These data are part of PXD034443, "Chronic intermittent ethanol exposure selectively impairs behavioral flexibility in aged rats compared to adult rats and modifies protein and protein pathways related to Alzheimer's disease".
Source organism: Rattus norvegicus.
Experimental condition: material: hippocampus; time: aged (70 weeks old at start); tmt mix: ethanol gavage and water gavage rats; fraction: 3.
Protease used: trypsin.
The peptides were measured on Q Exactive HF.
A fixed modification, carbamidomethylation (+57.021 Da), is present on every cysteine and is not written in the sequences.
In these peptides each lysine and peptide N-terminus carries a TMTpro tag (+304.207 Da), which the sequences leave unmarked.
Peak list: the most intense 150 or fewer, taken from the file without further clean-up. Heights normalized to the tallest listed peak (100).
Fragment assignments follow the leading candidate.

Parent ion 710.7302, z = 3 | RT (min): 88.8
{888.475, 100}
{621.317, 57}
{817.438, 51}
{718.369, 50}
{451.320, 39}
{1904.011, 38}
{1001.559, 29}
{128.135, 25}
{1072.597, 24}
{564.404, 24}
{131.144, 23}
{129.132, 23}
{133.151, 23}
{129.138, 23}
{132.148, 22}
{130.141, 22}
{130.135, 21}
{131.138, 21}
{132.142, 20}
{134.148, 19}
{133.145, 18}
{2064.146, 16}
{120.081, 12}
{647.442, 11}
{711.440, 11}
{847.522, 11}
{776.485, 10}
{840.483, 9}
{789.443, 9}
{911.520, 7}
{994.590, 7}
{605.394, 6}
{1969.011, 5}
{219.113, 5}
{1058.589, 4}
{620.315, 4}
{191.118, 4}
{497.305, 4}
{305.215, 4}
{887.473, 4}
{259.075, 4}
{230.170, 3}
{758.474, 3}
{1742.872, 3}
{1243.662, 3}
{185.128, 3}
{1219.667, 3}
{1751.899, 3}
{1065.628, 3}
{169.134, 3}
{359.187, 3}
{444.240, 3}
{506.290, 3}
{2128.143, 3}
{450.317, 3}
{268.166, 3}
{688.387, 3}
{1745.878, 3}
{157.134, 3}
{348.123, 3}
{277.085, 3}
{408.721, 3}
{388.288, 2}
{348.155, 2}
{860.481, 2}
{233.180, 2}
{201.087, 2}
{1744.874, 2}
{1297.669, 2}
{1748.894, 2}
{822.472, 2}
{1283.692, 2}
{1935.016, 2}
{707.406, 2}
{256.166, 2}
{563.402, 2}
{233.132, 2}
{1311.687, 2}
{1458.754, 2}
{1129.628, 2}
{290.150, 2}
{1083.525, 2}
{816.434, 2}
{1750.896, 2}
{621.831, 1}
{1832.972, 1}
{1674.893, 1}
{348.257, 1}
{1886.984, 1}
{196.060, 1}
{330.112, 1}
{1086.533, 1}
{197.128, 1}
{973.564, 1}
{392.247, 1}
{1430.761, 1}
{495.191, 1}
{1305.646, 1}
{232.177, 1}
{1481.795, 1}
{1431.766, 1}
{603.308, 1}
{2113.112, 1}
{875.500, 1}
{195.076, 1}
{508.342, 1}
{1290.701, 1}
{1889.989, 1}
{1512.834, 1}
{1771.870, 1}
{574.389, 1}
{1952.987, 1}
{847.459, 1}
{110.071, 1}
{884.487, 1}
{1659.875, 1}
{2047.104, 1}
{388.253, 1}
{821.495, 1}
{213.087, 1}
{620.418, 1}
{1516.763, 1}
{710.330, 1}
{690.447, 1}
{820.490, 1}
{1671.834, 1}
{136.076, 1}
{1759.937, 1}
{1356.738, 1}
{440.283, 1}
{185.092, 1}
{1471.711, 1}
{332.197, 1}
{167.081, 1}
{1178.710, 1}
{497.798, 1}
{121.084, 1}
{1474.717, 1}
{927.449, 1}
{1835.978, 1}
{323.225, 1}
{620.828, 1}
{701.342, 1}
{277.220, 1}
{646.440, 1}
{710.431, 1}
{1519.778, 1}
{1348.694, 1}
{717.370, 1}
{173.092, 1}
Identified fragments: 451.32 [y1+], 564.40 [y2+], 840.48 [y4+], 911.52 [y5+], 1058.59 [y6+], 1129.63 [y7+], 392.25 [b1+], 506.29 [b2+], 621.32 [b3+], 718.37 [b4+], 817.44 [b5+], 888.48 [b6+], 1001.56 [b7+], 1072.60 [b8+], 1219.67 [b9+], 1290.70 [b10+], 647.44 [y3-CH4SO+], 776.49 [y4-CH4SO+], 822.47 [y4-H2O+], 847.52 [y5-CH4SO+], 994.59 [y6-CH4SO+], 1065.63 [y7-CH4SO+], 1178.71 [y8-CH4SO+], 603.31 [b3-H2O+], 701.34 [b4-NH3+], 789.44 [a5+], 860.48 [a6+], 973.56 [a7+], 157.13 [internal-AL-CO], 169.13 [internal-PV-CO], 173.09 [internal-AE-CO], 185.09 [internal-DP-CO], 185.13 [internal-AL], 191.12 [internal-AF-CO], 197.13 [internal-PV], 201.09 [internal-AE], 213.09 [internal-DP], 219.11 [internal-AF], 256.17 [internal-ALA], 259.08 [internal-EM[Oxidation]-H2O], 268.17 [internal-PVA], 277.09 [internal-EM[Oxidation]], 290.15 [internal-AFA], 330.11 [internal-AEM[Oxidation]-H2O], 332.20 [internal-LAF], 348.12 [internal-AEM[Oxidation]], 348.16 [internal-FAE], 495.19 [internal-FAEM[Oxidation]], 120.08 [imm F], 305.22 [whole tag], 128.14 [tag reporter], 129.13 [tag reporter], 129.14 [tag reporter], 130.14 [tag reporter], 130.14 [tag reporter], 131.14 [tag reporter], 131.14 [tag reporter], 132.14 [tag reporter], 132.15 [tag reporter], 133.15 [tag reporter], 133.15 [tag reporter], 134.15 [tag reporter], 121.08 [imm F iso1]
Proposed sequence: SNDPVALAFAEM[Oxidation]LK - confident
Mods: oxidation on M12 | Chemical formula: C83[13C]14H158N18[15N]4O28S | Precursor error: -0.0 ppm | Explained intensity: 79% | Backbone bonds with an ion: 12 of 13 | Protein match: Tropomodulin-2 (Tmod2, P70566) | Position in protein: 238-251 | Species: Rattus norvegicus